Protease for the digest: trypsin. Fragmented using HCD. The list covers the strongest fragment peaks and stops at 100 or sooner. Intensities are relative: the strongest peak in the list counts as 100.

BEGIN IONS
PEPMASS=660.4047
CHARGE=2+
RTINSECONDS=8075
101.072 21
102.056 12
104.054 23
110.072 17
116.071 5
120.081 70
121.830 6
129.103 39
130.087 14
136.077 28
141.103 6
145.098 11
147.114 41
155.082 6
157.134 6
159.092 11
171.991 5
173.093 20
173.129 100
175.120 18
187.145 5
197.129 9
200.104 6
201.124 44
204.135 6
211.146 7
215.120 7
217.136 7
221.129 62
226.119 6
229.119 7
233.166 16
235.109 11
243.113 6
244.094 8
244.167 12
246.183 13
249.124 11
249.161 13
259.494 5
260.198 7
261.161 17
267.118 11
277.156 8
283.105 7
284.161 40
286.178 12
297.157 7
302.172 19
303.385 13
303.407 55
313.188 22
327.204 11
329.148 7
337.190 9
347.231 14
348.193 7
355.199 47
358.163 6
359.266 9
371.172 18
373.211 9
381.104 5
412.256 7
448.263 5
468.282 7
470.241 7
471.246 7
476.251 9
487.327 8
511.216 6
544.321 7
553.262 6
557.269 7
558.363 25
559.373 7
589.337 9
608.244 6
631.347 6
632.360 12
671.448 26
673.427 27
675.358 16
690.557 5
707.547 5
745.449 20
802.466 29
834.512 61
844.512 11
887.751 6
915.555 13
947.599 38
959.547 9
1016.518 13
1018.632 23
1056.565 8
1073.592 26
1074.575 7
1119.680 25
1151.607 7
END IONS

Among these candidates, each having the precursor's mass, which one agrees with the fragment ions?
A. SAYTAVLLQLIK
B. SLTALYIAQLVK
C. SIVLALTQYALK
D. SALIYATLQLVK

B - SLTALYIAQLVK.

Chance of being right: 99%
What each peak is: 173.13 (a2+) | 834.51 (y7+) | 355.20 (b4-H2O+) | 201.12 (b2+) | 147.11 (y1+) | 284.16 (b3-H2O+) | 129.10 (y1-H2O+) | 947.60 (y8+) | 136.08 (imm Y) | 671.45 (y6+) | 1119.68 (y10+) | 558.36 (y5+) | 1018.63 (y9+) | 313.19 (int(IAQ)) | 101.07 (imm Q) | 302.17 (b3+) | 130.09 (y1-NH3+) | 246.18 (y2+) | 286.18 (int(LTA)) | 359.27 (y3+) | 373.21 (b4+) | 476.25 (int(YIAQ)) | 487.33 (y4+) | 412.26 (int(AQLV)) | 348.19 (int(ALY)) | 468.28 (b5-H2O+) | 631.35 (b6-H2O+)